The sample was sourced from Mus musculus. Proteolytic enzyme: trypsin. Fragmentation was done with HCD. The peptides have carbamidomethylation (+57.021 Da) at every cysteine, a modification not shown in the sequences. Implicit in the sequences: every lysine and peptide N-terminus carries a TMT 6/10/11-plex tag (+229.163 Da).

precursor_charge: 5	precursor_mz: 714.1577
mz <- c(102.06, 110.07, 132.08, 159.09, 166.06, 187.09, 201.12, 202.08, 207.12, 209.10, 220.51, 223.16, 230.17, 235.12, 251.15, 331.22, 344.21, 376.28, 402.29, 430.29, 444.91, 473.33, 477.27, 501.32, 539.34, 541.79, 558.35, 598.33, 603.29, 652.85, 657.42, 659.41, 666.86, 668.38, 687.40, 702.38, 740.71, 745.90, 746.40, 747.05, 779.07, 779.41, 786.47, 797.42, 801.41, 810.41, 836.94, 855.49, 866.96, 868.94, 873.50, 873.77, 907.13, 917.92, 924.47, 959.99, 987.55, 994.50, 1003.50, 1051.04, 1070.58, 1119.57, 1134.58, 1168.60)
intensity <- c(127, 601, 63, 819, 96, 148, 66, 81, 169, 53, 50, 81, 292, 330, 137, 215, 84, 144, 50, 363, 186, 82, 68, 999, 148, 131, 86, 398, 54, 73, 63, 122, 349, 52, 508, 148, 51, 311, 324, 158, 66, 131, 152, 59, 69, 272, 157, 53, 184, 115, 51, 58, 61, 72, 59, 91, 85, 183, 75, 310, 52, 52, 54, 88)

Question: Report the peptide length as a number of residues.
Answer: It has 26 residues.

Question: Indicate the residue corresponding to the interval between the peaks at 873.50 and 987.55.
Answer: They sit 114.05 apart, and that matches asparagine (N) (residue mass 114.04).

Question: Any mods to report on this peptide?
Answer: Yes - oxidation on M8 and phosphorylation on S12.

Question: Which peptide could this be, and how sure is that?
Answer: TVAWVSNM[Oxidation]PHLS[Phospho]ADIESAHIEREEYK (prob. 0.99)

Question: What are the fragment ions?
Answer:
- b3, 501.32
- imm W, 159.09
- imm H, 110.07
- b4, 687.40
- y7²⁺, 598.33
- b2, 430.29
- y8²⁺, 666.86
- int. PH, 235.12
- y10²⁺ isotope, 746.40
- y10²⁺, 745.90
- y16-H3PO4²⁺, 1051.04
- cleaved tag, 230.17
- y11²⁺, 810.41
- b1, 331.22
- y8³⁺, 444.91
- y12²⁺, 866.96
- y15-H3PO4²⁺, 994.50
- int. PH-CO, 207.12
- b5, 786.47
- y2, 539.34
- y9²⁺, 702.38
- y1, 376.28
- int. HL, 251.15
- y6²⁺, 541.79
- y4-H2O, 779.41
- imm E, 102.06
- a4, 659.41
- b14-H3PO4²⁺, 868.94
- y14²⁺, 959.99
- b7, 987.55
- a3, 473.33
- int. SN, 202.08
- int. HL-CO, 223.16
- b14²⁺, 917.92
- y11-H2O²⁺, 801.41
- y5²⁺, 477.27
- y13²⁺, 924.47
- y4, 797.42
- b8, 1134.58
- b6-H2O, 855.49
- int. AH, 209.10
- y3, 668.38
- b8-CH4SO, 1070.58
- y17-H3PO4²⁺, 1119.57
- b6, 873.50
- a2, 402.29

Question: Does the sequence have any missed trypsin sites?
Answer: 1 (after R22).

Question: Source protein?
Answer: Ras/Rap GTPase-activating protein SynGAP (Syngap1, F6SEU4), residues 1151 to 1176.

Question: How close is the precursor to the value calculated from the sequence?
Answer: Computed m/z 714.1536, giving +5.7 ppm error.

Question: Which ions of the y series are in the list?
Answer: y1, y2, y3, y4, y5, y6, y7, y8, y9, y10, y11, y12, y13 and y14.